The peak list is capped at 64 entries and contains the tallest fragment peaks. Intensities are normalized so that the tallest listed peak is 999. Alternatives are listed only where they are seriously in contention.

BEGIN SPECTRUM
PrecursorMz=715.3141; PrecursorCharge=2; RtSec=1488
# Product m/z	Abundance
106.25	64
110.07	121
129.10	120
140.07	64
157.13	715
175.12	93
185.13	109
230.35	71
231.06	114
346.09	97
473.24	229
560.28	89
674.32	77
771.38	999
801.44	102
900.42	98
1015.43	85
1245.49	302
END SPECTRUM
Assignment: AIDDDEPNSPNSR, near certain, 99%
Modified residues: none; Elemental formula: C56H88N18O26; Error: +1.4 ppm; Matched intensity: 85%; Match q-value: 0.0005; Protein match: Cadherin domain-containing protein (DPMN_035204, A0A9D4MA46); Location: 617-629; Protein's organism: Dreissena polymorpha; Measured neutral mass: 1428.614 Da; Order not shown by the fragments: A1-I2, P10-S12
Annotation:
175.12,y1
473.24,y4
560.28,y5
674.32,y6
771.38,y7
900.42,y8
1015.43,y9
1245.49,y11
185.13,b2
157.13,a2
231.06,int(DD)
346.09,int(DDD)

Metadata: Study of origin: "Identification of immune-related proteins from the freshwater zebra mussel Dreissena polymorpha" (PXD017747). Species of origin: Dreissena polymorpha. Digestion: trypsin. MS instrument: Q Exactive HF.